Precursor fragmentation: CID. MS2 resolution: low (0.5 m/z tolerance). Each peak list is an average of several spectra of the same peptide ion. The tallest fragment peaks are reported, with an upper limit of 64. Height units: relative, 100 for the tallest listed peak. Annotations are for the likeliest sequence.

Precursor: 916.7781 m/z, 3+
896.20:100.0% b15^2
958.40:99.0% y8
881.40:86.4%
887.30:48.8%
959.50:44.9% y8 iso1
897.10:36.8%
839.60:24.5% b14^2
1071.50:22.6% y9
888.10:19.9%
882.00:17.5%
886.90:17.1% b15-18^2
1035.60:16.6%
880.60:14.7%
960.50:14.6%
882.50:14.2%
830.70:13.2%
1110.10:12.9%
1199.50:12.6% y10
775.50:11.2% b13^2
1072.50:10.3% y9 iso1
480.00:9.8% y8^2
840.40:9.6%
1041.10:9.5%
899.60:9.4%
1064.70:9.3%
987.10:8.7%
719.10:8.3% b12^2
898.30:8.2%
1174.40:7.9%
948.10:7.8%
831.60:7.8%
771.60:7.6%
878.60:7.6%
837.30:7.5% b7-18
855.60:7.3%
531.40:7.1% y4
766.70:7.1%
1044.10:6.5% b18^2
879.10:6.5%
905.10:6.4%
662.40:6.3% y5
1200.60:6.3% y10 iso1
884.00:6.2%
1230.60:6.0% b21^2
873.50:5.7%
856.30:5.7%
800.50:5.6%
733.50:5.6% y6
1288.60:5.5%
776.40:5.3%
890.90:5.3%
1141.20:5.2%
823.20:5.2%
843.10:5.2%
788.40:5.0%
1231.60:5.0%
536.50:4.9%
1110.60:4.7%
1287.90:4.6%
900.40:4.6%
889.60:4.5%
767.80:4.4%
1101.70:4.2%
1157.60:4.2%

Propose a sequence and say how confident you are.
#1 EQQHFGQPSSYFLQLPQAMELNR (confident)

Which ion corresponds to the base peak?
Assignment for m/z 896.20: b15^2, i.e. the first 15 residues (EQQHFGQPSSYFLQL), charge 2+.

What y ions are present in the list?
y4, y5, y6, y8, y9 and y10.

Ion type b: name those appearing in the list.
b12, b13, b14, b15, b18 and b21.